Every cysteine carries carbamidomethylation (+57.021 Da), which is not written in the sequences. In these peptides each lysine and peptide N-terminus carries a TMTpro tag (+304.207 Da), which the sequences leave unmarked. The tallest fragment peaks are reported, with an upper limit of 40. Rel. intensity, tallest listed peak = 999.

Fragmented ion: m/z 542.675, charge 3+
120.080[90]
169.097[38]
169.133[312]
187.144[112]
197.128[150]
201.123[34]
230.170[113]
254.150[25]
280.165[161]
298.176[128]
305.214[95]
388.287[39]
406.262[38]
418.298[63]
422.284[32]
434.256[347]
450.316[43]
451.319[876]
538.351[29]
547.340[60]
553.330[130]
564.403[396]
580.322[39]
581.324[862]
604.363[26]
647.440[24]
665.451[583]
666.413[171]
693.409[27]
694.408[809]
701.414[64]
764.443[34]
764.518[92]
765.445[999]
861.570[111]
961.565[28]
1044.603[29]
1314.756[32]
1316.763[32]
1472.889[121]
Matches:
1) EFIAPVTLK: confident, 99%
PTMs: only the fixed ones
Monoisotopic mass: 1625.0049 Da
Explained intensity: 88%
Bond coverage: 8 of 8
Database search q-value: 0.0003
Protein's organism: Mus musculus
Stretches of unproven order: none
Assigned peaks:
765.445,b4+
451.319,y1+
581.324,b2+
694.408,b3+
665.451,y3+
564.403,y2+
434.256,b1+
169.133,internal PV-CO
666.413,a3+
280.165,internal PVT-H2O
197.128,internal PV
553.330,a2+
298.176,internal PVT
861.570,y5+
305.214,whole tag
764.518,y4+
120.080,imm F
406.262,a1+
169.097,internal AP
201.123,internal VT
422.284,y5-H2O++
1044.603,b7-H2O+
961.565,b6+
647.440,y3-H2O+

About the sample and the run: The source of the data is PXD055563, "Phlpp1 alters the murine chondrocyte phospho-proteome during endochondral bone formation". The sample analysed here came from Mus musculus. Sample details: material: chondrocytes; extract: total protein (unenriched); fraction: 02. Cleavage enzyme: trypsin. Spectrometer: Orbitrap Fusion Lumos.